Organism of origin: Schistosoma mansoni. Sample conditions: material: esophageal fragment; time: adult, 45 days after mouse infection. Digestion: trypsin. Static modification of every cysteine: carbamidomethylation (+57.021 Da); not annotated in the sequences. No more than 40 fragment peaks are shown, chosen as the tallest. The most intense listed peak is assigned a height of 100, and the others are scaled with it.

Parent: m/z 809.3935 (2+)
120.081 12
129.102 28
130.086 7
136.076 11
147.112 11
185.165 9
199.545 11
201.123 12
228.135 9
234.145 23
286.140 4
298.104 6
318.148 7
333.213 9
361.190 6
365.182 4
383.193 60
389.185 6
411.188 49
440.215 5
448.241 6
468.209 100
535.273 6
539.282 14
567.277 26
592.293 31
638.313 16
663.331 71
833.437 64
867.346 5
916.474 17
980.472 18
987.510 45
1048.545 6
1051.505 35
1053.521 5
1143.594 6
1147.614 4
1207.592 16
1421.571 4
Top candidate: (pyro)-QADIGVAM(ox)GIAGSDVSK, probability 99%
Modified residues: cyclisation to pyroglutamate on the N-terminus and oxidation on M8
Formula: C67H112N18O26S
Calculated mass: 1616.7716 Da
Precursor mass error: +0.5 ppm
Matched intensity: 89%
Bonds covered: 13 of 16
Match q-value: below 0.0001
Order not fixed by the main ion series: Q1-D3, G9-I10
Matched peaks:
y1-H2O	129.102
y1-NH3	130.086
y1	147.112
int GVA	228.135
y2	234.145
int DIG	286.140
b3	298.104
int VAM(ox)	318.148
y3	333.213
a4	383.193
int AM(ox)GI	389.185
b4	411.188
a5	440.215
y4	448.241
b5	468.209
y5	535.273
a6	539.282
b6	567.277
y6	592.293
b7	638.313
y7	663.331
y9	833.437
y10-CH4SO	916.474
y10	980.472
y11-CH4SO	987.510
y11	1051.505
y13-CH4SO	1143.594
y13	1207.592